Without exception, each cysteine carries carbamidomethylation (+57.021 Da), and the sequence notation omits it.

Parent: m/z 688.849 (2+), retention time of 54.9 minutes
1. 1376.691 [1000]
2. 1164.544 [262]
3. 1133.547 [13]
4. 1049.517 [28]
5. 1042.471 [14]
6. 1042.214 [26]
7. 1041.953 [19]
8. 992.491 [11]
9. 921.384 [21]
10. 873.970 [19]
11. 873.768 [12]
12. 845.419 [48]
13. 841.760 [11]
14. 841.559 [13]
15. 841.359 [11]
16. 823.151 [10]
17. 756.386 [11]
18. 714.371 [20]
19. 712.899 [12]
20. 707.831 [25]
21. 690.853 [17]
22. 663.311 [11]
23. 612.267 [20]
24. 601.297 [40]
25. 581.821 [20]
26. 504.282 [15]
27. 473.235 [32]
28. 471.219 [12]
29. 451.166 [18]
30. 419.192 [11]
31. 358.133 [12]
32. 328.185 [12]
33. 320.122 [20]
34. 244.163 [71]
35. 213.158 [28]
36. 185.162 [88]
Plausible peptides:
  VIDGFMIQGGDPK - high
Molecular formula: C61H97N15O19S
Calculated monoisotopic mass: 1375.6806 Da
Backbone bonds with an ion: 8 of 12
Neutral mass: 1375.683 Da
Fragment matches: 185.16 = a2, 213.16 = b2, 244.16 = y2, 320.12 = int DGF, 328.19 = b3, 358.13 = int QGGD, 451.17 = int DGFM, 473.24 = y5, 601.30 = y6, 663.31 = b6, 714.37 = y7, 845.42 = y8, 992.49 = y9, 1049.52 = y10, 1133.55 = b11, 1164.54 = y11, 1376.69 = precursor

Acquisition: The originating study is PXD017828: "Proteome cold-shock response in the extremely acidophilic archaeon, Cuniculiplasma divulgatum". Sample source (organism): Cuniculiplasma divulgatum. Cells bead-beaten in ammonium bicarbonate with protease inhibitors; RapiGest denaturation, DTT/iodoacetamide, overnight trypsin digestion; glycophosphorylase B standard spiked; nanoACQUITY UPLC with SYNAPT G2-Si label-free quantification. Sample details: strain: S5 (JCM 30642T); material: cells; medium: modified DSMZ medium 88. The protein sample was treated with trypsin for digestion.